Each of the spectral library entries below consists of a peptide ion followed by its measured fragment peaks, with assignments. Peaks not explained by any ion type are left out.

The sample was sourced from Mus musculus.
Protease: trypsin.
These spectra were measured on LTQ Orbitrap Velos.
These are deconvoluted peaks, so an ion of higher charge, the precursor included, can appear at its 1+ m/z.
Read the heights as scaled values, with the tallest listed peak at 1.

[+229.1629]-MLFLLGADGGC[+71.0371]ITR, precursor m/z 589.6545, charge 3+
1) 120.0814 (0.12) [imm. F]
2) 372.2288 (0.16) [y3-NH3]
3) 474.2947 (0.25) [b2]
4) 621.3638 (0.90) [b3]
5) 677.3441 (0.48) [y6]
6) 734.4464 (1.00) [b4]
7) 792.3722 (0.33) [y7]
8) 920.4240 (0.54) [y9]
Certainty: 0.99